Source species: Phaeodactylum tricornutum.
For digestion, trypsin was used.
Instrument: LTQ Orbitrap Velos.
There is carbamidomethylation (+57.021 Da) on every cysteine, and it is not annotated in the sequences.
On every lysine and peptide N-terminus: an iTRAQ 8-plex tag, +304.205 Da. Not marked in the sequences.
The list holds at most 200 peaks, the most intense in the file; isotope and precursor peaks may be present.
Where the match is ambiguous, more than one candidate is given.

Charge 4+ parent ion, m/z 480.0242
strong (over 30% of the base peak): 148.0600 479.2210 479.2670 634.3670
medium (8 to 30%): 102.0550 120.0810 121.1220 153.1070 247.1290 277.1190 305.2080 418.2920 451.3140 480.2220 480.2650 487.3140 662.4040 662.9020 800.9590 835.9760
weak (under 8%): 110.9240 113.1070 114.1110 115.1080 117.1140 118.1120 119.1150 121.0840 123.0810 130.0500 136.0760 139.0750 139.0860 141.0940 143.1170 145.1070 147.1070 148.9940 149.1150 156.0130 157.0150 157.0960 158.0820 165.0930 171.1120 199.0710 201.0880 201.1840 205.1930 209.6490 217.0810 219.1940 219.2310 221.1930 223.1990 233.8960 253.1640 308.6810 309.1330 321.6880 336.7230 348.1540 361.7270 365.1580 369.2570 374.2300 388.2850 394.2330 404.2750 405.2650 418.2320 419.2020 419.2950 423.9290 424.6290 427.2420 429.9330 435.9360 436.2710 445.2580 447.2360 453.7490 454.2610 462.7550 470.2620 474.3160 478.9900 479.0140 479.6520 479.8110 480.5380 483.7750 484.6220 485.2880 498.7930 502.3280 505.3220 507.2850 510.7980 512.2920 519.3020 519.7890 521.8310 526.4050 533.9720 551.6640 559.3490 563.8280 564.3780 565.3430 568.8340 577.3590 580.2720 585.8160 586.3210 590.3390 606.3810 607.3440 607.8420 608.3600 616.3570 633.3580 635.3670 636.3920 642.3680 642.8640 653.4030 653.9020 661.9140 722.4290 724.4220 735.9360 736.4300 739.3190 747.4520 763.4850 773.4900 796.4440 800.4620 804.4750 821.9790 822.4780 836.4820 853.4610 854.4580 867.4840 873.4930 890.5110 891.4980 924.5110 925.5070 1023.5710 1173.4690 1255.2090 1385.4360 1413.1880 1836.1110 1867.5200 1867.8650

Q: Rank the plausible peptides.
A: LSELGSKFEAVE
Confidence: 99%

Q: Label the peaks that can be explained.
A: Imm-E (102.0550) | reporter (113.1070) | reporter (114.1110) | reporter (115.1080) | reporter (117.1140) | reporter (118.1120) | reporter (119.1150) | reporter (121.1220) | y1-H2O (130.0500) | int LG-CO (143.1170) | y1 (148.0600) | int LG (171.1120) | int SE-H2O (199.0710) | int EA (201.0880) | int SE (217.0810) | y2 (247.1290) | int FE (277.1190) | int FEA (348.1540) | b1 (418.2920) | b1 iso1 (419.2950) | b2-H2O (487.3140) | b2 (505.3220) | int GSK-H2O (559.3490) | int GSK (577.3590) | y8^2+ (585.8160) | y8^2+ iso1 (586.3210) | a3 (606.3810) | b3-H2O (616.3570) | y9-H2O^2+ (633.3580) | b3 (634.3670) | b3 iso1 (635.3670) | y9^2+ (642.3680) | y9^2+ iso1 (642.8640) | b7-H2O^2+ (653.4030) | b7-H2O^2+ iso1 (653.9020) | b7^2+ (662.4040) | b7^2+ iso1 (662.9020) | int GSKF (724.4220) | b8^2+ (735.9360) | b4 (747.4520) | int SKFE (796.4440) | b9^2+ (800.4620) | b9^2+ iso1 (800.9590) | b5 (804.4750) | b10^2+ (835.9760) | b10^2+ iso1 (836.4820) | b6-H2O (873.4930) | b6 (891.4980)

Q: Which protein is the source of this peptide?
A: Plant heme peroxidase family profile domain-containing protein (PHATRDRAFT_47395, B7G386), residues 320 to 331.

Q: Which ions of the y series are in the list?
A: y1, y2, y8 and y9.